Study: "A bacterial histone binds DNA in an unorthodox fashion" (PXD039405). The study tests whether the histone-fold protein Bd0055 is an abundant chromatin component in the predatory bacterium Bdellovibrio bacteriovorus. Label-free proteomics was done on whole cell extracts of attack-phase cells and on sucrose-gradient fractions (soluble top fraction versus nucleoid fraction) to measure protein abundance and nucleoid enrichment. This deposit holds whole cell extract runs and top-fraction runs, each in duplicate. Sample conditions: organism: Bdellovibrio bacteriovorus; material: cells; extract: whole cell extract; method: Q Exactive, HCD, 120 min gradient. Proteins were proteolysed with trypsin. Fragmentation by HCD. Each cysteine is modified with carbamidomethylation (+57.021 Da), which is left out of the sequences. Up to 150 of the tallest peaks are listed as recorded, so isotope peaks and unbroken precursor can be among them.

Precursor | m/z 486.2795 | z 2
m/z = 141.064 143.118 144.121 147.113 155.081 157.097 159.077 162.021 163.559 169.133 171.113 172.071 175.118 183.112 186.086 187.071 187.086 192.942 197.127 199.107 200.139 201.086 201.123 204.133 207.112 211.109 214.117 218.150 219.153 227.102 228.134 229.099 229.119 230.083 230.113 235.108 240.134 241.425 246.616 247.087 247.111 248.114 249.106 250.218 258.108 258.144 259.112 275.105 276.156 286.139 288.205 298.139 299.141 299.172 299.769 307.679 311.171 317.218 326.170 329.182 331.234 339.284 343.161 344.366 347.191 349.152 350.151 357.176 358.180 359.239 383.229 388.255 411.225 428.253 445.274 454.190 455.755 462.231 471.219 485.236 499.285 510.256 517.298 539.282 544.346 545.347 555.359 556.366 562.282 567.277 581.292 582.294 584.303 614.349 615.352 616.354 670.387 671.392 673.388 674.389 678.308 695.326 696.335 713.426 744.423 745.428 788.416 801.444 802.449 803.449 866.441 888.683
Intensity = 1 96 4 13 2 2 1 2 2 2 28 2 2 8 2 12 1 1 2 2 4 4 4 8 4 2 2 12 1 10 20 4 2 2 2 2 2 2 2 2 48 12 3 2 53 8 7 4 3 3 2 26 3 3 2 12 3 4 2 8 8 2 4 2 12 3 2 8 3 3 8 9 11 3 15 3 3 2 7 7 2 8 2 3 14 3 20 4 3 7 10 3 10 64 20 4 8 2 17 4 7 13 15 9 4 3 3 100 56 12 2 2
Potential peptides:
- AVGAEVNIAK, 99%
PTMs: none | Molecular formula: C42H74N12O14 | Error: -0.3 ppm | Explained intensity: 42% | Bonds covered: 8 of 9 | Observed mass: 970.544 Da | Order taken from the database: A1-V2
Identified fragments: 147.113 (y1), 218.150 (y2), 331.234 (y3), 445.274 (y4), 544.346 (y5), 673.388 (y6), 744.423 (y7), 801.444 (y8), 171.113 (b2), 228.134 (b3), 299.172 (b4), 201.123 (y2-17), 428.253 (y4-17), 143.118 (a2), 200.139 (a3), 343.161 (internal EVN), 144.121 (a2 iso1), 219.153 (y2 iso1), 545.347 (y5 iso1), 674.389 (y6 iso1), 745.428 (y7 iso1), 802.449 (y8 iso1), 803.449 (y8 iso2)
Probably co-isolated: AGEVPEAIGK, 2+, precursor 485.76. Ions: 204.133 (y2), 258.108 (b3), 317.218 (y3), 357.176 (b4), 388.255 (y4), 517.298 (y5), 614.349 (y6)